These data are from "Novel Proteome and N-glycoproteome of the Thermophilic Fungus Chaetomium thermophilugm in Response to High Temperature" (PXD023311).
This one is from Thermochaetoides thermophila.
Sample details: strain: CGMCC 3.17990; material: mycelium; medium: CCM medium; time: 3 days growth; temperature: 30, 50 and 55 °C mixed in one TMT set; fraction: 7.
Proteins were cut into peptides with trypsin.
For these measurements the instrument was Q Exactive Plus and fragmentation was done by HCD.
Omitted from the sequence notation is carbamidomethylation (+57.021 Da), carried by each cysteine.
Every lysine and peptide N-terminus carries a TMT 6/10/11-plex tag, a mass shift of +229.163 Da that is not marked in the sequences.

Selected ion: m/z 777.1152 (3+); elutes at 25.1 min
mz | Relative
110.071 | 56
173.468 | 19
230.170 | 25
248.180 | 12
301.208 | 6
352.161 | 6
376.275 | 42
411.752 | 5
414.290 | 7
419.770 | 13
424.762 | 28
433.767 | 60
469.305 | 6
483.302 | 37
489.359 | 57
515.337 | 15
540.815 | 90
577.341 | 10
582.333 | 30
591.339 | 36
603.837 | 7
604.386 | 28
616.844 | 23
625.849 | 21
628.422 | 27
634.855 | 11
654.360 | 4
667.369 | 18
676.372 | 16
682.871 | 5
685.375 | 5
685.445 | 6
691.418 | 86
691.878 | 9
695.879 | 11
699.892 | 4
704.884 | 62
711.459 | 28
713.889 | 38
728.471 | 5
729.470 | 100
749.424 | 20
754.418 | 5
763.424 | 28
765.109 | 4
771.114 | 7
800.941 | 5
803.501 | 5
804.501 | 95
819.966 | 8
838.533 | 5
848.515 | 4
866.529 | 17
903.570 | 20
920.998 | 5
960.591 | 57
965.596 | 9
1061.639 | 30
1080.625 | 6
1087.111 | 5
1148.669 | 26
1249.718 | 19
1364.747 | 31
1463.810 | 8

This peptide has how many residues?
Number of residues: 18.

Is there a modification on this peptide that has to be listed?
No.

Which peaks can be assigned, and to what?
imm H 110.071
cleaved tag 230.170
b(1) 301.208
internal HVD 352.161
y(1) 376.275
b(2) 414.290
b(6)-18^2+ 424.762
b(6)^2+ 433.767
b(7)^2+ 483.302
y(2) 489.359
b(3) 515.337
b(8)^2+ 540.815
b(9)-18^2+ 582.333
b(9)^2+ 591.339
y(3) 604.386
y(10)-17^2+ 616.844
b(10)-18^2+ 625.849
b(4) 628.422
b(10)^2+ 634.855
b(11)-18^2+ 676.372
y(11)^2+ 682.871
b(11)^2+ 685.375
y(4) 691.418
b(12)-18^2+ 704.884
b(5)-18 711.459
b(12)^2+ 713.889
b(5) 729.470
b(13)-18^2+ 754.418
b(13)^2+ 763.424
precursor-18^3+ 771.114
y(13)^2+ 800.941
y(5) 804.501
b(14)^2+ 819.966
a(6) 838.533
b(6)-18 848.515
b(6) 866.529
y(6) 903.570
b(16)^2+ 920.998
y(7) 960.591
b(7) 965.596
y(8) 1061.639
b(8) 1080.625
y(9) 1148.669
y(10) 1249.718
y(11) 1364.747
y(12) 1463.810

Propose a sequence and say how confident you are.
AITITHVDTSTGVLSDIK (99%)